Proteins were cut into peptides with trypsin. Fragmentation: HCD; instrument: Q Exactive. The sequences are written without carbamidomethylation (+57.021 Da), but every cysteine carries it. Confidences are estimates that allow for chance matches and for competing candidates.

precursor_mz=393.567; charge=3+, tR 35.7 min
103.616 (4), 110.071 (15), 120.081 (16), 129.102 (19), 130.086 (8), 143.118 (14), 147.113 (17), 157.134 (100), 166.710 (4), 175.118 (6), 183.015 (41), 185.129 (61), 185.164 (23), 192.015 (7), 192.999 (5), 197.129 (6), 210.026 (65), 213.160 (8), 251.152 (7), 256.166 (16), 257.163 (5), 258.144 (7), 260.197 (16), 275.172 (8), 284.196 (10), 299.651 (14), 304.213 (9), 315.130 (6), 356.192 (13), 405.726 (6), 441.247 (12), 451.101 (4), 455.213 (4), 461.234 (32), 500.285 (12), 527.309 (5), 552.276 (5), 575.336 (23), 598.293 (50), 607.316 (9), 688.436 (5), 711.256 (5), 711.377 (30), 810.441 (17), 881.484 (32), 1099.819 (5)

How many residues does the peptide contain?
It contains 11 residues.

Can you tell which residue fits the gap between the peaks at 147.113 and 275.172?
Between the peaks lies a gap of 128.059, matching glutamine (Q), for which the residue mass is 128.059.

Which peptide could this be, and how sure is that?
LAIAVIHGEQK (prob. 0.99)

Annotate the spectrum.
147.113 is y1+ | 275.172 is y2+ | 461.234 is y4+ | 598.293 is y5+ | 299.651 is y5++ | 711.377 is y6+ | 356.192 is y6++ | 810.441 is y7+ | 405.726 is y7++ | 881.484 is y8+ | 441.247 is y8++ | 185.129 is b2+ | 129.102 is y1-H2O+ | 130.086 is y1-NH3+ | 258.144 is y2-NH3+ | 157.134 is a2+ | 185.164 is int VI-CO | 213.160 is int VI | 251.152 is int IH | 256.166 is int AIA | 284.196 is int IAV | 315.130 is int GEQ | 110.071 is immonium H

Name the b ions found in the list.
b2.

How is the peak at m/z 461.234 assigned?
Ion y4+ is the peak at m/z 461.234: the last 4 residues (GEQK), charge 1+.

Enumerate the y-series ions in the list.
y1, y2, y4, y5, y6, y7 and y8.

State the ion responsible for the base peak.
The m/z 157.134 peak is a2+, meaning the first 2 residues (LA), charge 1+, minus CO.